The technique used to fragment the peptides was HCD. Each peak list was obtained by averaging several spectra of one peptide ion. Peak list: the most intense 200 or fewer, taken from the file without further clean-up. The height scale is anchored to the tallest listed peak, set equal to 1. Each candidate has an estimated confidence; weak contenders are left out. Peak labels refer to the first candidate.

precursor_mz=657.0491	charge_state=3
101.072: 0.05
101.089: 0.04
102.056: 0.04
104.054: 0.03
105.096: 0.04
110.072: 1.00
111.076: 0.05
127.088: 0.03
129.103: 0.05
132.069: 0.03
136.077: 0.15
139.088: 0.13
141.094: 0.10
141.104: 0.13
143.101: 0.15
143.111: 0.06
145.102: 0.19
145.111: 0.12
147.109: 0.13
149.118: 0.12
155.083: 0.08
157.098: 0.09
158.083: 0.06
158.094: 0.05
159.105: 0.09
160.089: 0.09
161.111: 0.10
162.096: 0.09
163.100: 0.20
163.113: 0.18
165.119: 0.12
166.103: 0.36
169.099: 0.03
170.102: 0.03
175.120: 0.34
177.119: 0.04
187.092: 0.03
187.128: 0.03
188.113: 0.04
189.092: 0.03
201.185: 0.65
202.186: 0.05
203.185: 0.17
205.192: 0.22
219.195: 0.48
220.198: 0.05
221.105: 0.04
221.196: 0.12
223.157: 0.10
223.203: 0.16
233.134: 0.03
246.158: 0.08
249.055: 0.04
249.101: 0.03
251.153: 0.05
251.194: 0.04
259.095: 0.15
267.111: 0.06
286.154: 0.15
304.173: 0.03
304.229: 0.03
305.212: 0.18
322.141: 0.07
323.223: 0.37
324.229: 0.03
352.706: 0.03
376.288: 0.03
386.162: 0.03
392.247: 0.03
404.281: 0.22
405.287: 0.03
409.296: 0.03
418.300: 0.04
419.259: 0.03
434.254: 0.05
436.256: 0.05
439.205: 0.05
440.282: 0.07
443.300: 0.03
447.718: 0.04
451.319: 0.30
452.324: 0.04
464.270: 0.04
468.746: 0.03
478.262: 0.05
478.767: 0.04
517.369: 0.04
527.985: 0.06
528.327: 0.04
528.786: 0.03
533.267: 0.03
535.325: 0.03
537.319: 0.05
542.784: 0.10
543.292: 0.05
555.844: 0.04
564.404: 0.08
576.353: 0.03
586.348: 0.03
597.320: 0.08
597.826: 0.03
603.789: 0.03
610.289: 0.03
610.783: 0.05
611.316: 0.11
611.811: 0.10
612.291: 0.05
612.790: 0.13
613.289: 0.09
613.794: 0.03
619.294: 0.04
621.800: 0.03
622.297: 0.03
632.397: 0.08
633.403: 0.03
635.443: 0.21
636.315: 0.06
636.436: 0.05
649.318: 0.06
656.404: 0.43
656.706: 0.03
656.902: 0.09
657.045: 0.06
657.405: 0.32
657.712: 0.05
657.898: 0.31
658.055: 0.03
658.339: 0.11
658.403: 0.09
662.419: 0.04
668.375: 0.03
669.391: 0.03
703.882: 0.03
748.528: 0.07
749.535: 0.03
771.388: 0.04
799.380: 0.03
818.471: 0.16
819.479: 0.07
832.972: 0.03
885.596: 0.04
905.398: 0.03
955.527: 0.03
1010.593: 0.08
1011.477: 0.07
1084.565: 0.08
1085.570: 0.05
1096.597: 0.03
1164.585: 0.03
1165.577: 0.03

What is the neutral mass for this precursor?
1968.125 Da; that is (m/z − 1.00728) times 3.

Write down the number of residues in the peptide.
The peptide has 12 residues.

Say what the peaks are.
102.06: imm(E) | 110.07: imm(H) | 111.08: imm(H) isotope | 305.21: whole tag | 376.29: a1 | 404.28: b1 | 405.29: b1 isotope | 443.30: y5++ | 451.32: y1 | 452.32: y1 isotope | 478.26: b6++ | 478.77: b6++ isotope | 517.37: b2 | 542.78: b7++ | 543.29: b7++ isotope | 564.40: y2 | 576.35: y7++ | 611.32: b8++ | 611.81: b8++ isotope | 632.40: b3 | 633.40: b3 isotope | 635.44: y3 | 636.44: y3 isotope | 657.05: p+++ | 669.39: y9++ | 748.53: y4 | 749.54: y4 isotope | 818.47: b5 | 819.48: b5 isotope | 885.60: y5 | 955.53: b6 | 1084.57: b7 | 1085.57: b7 isotope

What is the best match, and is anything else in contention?
1. [+304.2054]-VIDADHEHIAIK[+304.2054] (secure)

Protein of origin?
Small ribosomal subunit protein uS2 (rpsB, P0A7V0), residues 163 to 174.

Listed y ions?
y1, y2, y3, y4, y5, y7 and y9.